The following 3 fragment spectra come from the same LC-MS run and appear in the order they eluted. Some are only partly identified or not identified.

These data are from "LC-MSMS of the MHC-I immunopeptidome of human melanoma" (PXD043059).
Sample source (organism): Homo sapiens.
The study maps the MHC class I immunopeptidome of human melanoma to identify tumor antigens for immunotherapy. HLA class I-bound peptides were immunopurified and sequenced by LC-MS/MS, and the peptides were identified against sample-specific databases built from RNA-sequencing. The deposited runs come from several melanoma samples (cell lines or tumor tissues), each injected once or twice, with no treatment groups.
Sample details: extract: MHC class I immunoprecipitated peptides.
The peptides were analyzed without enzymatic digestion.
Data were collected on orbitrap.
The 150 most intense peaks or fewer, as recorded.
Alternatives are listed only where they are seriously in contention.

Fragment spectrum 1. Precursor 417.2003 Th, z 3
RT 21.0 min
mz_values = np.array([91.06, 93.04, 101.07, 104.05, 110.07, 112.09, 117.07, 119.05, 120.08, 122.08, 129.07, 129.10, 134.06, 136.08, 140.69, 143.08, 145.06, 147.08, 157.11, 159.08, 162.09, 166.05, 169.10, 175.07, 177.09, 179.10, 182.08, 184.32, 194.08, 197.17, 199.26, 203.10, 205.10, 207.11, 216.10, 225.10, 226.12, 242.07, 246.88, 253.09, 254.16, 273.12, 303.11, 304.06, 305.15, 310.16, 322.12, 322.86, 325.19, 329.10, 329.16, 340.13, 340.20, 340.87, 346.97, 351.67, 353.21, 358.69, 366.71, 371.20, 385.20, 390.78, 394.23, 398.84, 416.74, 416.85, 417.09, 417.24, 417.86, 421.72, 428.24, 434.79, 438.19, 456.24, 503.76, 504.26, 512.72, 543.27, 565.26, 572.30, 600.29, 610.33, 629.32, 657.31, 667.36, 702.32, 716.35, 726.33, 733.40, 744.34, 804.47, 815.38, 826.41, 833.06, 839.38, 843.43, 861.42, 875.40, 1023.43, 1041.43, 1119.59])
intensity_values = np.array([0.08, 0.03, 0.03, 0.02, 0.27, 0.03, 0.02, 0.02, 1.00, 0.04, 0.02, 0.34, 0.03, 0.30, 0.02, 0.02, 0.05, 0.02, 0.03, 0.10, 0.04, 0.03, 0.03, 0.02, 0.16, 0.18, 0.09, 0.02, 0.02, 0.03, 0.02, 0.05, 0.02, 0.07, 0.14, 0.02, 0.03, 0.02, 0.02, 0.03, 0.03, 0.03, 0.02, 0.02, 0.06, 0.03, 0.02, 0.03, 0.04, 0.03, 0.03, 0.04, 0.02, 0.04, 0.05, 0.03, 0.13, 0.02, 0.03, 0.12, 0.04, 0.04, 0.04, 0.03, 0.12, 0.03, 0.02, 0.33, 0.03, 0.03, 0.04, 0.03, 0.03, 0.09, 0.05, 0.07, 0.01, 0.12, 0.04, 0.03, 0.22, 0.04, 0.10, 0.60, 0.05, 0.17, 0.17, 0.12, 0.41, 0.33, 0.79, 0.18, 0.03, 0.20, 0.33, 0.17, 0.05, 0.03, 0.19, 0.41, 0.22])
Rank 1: no confident match

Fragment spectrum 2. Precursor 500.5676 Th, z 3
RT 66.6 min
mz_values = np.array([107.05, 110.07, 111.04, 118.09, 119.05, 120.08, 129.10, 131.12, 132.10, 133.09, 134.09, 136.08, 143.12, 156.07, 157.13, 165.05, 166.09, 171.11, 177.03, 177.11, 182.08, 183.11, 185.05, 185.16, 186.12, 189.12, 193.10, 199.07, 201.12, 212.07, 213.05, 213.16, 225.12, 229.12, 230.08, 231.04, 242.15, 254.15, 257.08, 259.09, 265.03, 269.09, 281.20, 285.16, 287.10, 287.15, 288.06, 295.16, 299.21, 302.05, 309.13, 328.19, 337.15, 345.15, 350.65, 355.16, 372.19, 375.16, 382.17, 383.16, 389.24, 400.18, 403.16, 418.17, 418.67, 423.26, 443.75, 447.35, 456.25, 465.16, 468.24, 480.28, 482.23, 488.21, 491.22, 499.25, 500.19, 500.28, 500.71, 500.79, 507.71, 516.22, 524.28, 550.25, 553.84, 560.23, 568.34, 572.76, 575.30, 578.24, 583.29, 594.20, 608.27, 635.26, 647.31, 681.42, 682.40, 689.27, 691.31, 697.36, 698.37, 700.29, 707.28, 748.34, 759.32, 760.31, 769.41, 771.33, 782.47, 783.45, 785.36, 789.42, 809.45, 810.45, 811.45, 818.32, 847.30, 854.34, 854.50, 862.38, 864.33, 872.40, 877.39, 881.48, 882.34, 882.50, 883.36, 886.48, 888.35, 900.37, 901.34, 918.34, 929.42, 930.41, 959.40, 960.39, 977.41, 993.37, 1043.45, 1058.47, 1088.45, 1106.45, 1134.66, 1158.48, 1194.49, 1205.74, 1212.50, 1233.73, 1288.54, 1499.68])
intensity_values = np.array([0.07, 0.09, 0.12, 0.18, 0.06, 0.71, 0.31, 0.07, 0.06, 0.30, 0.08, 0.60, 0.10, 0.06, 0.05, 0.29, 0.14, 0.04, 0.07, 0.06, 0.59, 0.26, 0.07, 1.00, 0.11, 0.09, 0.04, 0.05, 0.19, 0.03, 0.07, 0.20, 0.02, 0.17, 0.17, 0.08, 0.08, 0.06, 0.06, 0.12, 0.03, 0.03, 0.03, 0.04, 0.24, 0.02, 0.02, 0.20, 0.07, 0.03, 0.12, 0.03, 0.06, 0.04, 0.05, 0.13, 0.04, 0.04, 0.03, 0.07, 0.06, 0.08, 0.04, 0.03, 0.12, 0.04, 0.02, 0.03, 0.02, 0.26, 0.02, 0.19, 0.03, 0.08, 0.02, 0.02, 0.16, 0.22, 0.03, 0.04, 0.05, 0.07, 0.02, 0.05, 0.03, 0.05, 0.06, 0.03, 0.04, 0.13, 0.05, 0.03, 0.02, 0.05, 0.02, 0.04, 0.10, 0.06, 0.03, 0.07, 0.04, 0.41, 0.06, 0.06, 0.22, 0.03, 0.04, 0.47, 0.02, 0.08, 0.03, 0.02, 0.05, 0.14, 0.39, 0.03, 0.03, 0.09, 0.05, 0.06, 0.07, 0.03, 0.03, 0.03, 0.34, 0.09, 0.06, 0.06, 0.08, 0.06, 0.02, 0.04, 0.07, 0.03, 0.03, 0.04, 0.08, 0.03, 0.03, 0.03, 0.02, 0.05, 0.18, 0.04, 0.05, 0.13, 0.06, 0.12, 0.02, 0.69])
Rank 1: not identified

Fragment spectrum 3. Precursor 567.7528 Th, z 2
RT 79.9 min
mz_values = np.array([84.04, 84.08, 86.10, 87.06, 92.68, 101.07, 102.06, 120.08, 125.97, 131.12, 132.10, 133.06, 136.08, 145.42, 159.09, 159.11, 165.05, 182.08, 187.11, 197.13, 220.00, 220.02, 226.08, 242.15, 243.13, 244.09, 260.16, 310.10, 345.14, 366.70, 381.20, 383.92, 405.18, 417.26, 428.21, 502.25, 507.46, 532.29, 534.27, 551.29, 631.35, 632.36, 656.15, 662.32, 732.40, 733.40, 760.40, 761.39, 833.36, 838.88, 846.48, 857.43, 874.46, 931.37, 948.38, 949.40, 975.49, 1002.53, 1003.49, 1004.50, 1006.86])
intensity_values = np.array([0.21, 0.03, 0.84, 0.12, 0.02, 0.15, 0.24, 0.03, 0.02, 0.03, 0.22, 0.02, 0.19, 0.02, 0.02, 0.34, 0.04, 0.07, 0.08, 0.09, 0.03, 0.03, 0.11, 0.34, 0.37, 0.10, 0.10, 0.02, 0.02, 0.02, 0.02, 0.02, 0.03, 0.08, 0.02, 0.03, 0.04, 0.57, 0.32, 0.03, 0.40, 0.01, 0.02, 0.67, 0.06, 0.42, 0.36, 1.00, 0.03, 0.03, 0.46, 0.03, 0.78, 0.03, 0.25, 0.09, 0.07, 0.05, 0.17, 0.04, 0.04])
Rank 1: not identified